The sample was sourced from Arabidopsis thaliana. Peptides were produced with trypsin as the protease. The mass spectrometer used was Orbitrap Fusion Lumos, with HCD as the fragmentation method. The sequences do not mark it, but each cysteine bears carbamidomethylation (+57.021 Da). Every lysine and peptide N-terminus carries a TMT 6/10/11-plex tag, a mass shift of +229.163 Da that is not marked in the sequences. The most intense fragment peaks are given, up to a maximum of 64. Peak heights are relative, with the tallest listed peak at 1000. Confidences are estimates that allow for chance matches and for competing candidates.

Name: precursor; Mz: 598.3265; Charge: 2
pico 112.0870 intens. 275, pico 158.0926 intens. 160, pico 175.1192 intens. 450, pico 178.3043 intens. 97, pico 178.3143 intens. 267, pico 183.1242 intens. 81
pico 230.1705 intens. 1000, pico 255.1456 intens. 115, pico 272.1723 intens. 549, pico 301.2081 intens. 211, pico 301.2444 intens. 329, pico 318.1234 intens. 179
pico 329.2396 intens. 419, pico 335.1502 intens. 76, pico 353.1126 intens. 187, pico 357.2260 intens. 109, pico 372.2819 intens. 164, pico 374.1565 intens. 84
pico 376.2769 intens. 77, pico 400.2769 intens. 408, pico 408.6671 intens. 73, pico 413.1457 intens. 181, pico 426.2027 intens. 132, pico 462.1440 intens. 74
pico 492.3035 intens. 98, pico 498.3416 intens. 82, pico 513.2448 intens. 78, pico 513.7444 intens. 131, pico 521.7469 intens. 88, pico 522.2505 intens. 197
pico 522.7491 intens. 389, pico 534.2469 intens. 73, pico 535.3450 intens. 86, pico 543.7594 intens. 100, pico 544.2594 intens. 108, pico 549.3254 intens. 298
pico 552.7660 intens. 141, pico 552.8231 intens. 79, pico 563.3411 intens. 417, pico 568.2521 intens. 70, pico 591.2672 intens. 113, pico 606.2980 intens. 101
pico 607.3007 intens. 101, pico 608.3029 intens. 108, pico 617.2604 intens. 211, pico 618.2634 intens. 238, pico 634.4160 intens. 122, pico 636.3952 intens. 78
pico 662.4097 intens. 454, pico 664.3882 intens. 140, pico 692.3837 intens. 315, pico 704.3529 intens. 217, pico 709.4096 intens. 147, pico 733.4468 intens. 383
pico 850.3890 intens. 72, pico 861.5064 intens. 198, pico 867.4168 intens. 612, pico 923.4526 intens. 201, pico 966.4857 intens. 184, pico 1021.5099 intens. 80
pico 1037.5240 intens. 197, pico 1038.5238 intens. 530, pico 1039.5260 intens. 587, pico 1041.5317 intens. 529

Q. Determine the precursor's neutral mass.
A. From (m/z − 1.00728) × 2 we get 1194.638 Da.

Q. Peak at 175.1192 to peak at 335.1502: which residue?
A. The peaks are 160.0310 apart, matching cysteine (C) with carbamidomethylation with residue mass 160.0306.

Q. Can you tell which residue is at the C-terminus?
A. R = arginine.

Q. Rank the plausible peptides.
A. VYGLAQCR
Confidence: high, 99%
Not ruled out: none

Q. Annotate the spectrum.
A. 175.12 (y1) | 335.15 (y2) | 534.25 (y4) | 704.35 (y6) | 867.42 (y7) | 329.24 (b1) | 492.30 (b2) | 549.33 (b3) | 662.41 (b4) | 733.45 (b5) | 861.51 (b6) | 158.09 (y1-NH3) | 318.12 (y2-NH3) | 850.39 (y7-NH3) | 301.24 (a1) | 634.42 (a4) | 112.09 (Imm-R-NH3) | 230.17 (intact tag)

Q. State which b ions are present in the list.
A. b1, b2, b3, b4, b5 and b6.

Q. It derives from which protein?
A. Cysteine-rich repeat secretory protein 55 (CRRSP55, Q9LV60), residues 74 to 81 (not unique: other genes encoding it, 3).